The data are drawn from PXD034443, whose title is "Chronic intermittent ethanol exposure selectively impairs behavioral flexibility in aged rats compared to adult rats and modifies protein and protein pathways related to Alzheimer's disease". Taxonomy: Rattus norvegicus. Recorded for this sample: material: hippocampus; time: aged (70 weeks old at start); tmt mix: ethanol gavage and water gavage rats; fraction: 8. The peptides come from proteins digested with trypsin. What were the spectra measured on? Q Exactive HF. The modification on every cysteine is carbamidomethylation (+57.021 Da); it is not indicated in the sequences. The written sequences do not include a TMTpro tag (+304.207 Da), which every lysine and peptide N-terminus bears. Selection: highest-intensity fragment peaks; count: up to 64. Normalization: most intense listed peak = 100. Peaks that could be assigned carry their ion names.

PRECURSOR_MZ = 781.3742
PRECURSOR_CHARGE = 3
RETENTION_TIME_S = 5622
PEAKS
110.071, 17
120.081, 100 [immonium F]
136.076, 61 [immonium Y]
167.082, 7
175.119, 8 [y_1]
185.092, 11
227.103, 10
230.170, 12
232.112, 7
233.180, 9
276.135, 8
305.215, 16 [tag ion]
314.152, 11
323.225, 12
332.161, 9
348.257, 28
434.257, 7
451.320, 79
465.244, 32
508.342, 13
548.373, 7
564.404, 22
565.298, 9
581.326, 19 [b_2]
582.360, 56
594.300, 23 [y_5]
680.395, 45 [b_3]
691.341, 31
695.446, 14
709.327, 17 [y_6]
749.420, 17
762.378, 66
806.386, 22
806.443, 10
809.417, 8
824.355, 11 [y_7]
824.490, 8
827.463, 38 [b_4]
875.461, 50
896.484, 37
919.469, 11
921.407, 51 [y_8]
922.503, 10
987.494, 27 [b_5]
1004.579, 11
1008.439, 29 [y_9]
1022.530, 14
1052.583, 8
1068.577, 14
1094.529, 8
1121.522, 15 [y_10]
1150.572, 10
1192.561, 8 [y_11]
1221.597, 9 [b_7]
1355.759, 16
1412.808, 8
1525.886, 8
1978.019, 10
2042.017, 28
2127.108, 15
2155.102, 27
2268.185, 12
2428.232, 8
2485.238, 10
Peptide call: FEVFCYALSPDDGTNFR
Reliability: very high
Modified residues: only the fixed ones | Elemental formula: C100[13C]7H153N23[15N]2O32S | Theoretical neutral mass: 2341.1010 Da | Precursor mass error: -0.1 ppm | Intensity explained: 36% | Protein: UDP-N-acetylglucosamine--peptide N-acetylglucosaminyltransferase 110 kDa subunit (Ogt, P56558) | Location: 576-592 | Protein's organism: Rattus norvegicus | Residues whose order the peaks leave open: F1-E2, G13-F16